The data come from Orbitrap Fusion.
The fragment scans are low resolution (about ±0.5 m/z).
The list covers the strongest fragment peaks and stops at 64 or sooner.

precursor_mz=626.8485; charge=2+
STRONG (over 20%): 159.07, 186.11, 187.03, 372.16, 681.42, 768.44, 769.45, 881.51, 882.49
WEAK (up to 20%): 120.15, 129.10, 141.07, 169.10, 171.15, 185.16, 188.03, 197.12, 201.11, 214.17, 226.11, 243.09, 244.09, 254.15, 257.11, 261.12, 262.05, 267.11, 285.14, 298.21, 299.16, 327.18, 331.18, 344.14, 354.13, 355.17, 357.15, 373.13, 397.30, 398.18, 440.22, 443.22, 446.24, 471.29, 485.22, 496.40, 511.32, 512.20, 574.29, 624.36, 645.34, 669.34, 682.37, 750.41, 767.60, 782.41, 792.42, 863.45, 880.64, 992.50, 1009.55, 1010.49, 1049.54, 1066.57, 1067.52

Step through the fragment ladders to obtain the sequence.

A precursor at m/z 626.8485 with charge 2+ means a neutral mass of 1251.682 Da.

y ladder (C-terminus first), start = water + proton (19.018):
y 185.16: +166.14 = a stretch that the mass alone does not identify
y 298.21: +113.05 = L/I
y 397.30: +99.09 = V
y 511.32: +114.02 = N
y 624.36: +113.04 = L/I
y 681.42: +57.06 = G
y 768.44: +87.02 = S
y 881.51: +113.07 = L/I
y 1009.55: +128.04 = K/Q
y 1066.57: +57.02 = G
From the end of the y ladder to the whole peptide (MH+): 186.12 = maybe W, or A + D, or E + G, or S + V; order not shown

b ions in order from the N-terminus, measured from a proton (1.007):
b 187.03: +186.02 = maybe W, or A + D, or E + G, or S + V; order not shown
b 244.09: +57.06 = G
b 372.16: +128.07 = K/Q
b 485.22: +113.06 = L/I

Reading, N- to C-terminus: [186.02]G(K/Q)LSGLNVL[166.14] (unresolved stretches are given as masses). L = Leu or Ile.

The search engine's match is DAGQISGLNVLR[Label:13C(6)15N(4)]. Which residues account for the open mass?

DA accounts for the 186.02 gap (calc. 186.064).
R[Label:13C(6)15N(4)] accounts for the 166.14 gap (calc. 166.109).
The whole peptide comes to 1251.681 Da, against 1251.682 measured.

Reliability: 99%
Marked peaks: 768.44 y7 | 881.51 y8 | 769.45 y7 isotope | 187.03 b2 | 681.42 y6 | 882.49 y8 isotope | 159.07 a2 | 372.16 b4 | 185.16 y1 | 244.09 b3 | 682.37 y6 isotope | 511.32 y4 | 1066.57 y10 | 226.11 b3-H2O | 298.21 y2 | 624.36 y5 | 169.10 b2-H2O | 373.13 b4 isotope | 354.13 b4-H2O | 750.41 y7-H2O | 397.30 y3 | 485.22 b5 | 863.45 y8-H2O | 1067.52 y10 isotope | 1009.55 y9 | 512.20 y4 isotope | 1049.54 y10-NH3 | 344.14 a4 | 992.50 y9-NH3